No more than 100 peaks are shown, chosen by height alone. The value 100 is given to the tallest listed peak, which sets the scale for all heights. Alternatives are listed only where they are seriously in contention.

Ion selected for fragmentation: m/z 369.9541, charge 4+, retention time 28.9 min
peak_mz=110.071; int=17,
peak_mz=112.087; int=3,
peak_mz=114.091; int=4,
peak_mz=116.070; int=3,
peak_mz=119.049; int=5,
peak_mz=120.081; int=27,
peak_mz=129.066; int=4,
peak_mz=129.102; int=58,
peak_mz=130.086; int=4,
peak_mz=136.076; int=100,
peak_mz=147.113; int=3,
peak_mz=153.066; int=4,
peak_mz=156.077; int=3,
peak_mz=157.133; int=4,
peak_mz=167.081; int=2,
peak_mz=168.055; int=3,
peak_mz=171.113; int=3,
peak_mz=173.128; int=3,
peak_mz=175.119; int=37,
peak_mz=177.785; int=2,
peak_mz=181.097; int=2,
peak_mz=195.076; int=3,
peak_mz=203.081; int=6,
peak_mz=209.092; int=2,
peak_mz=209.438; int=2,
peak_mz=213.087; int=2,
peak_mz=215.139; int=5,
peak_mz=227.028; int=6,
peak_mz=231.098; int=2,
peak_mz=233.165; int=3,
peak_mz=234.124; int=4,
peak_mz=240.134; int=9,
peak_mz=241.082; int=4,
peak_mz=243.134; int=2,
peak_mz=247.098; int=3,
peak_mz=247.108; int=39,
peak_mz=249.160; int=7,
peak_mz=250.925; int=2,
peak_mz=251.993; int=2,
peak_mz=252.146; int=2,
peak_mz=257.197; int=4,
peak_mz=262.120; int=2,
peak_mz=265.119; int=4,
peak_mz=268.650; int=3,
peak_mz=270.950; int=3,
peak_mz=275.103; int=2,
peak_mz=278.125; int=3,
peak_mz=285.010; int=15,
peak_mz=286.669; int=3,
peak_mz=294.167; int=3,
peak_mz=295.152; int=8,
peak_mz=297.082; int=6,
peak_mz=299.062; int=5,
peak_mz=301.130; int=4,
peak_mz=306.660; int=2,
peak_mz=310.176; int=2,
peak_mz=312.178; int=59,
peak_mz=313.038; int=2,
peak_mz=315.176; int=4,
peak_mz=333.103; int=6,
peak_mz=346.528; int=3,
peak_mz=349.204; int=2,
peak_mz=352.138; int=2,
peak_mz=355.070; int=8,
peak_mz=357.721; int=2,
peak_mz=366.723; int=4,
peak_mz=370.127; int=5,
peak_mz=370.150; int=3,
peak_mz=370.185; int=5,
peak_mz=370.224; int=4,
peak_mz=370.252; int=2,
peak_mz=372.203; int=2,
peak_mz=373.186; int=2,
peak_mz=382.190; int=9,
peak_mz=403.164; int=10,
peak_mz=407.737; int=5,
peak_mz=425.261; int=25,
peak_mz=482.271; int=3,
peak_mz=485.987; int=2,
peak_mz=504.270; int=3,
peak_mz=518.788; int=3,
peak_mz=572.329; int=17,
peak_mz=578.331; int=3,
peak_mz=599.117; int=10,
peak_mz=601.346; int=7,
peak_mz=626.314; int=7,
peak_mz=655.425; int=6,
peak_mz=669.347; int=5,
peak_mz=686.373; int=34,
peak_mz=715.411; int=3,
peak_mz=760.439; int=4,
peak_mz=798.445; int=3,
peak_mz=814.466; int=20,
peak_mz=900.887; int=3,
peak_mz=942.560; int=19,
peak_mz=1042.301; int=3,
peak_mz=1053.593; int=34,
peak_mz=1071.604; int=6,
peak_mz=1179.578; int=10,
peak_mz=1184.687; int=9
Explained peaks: y_1 = 175.119, y_2 = 312.178, y_3 = 425.261, y_4 = 572.329, y_4^2 = 286.669, y_5 = 686.373, y_6 = 814.466, y_6^2 = 407.737, y_7 = 942.560, y_8 = 1071.604, y_9 = 1184.687, y_2-H2O = 294.167, y_2-NH3 = 295.152, y_5-NH3 = 669.347, y_8-H2O = 1053.593, b_2-H2O = 275.103, a_2 = 265.119, int LE-CO = 215.139, int NF-CO = 234.124, int LE = 243.134, int KK = 257.197, int NF = 262.120, imm. H = 110.071, imm. R-NH3 = 112.087, imm. F = 120.081, imm. Y = 136.076
Rank 1: EYLEKKNFIHR
Conf.: 99%
PTMs: none | Monoisotopic mass: 1475.7885 Da | Share of listed intensity explained: 54% | Bonds covered: 9 of 10

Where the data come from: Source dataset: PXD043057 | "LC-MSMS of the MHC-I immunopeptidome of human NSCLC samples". This one is from Homo sapiens. Experimental condition: material: lung tumor tissue; clinical group: non-small cell lung carcinoma; extract: MHC class I immunoprecipitation (W6/32), eluted peptides. Peptides analyzed as is, no protease digest. Mass spectrometer used: orbitrap.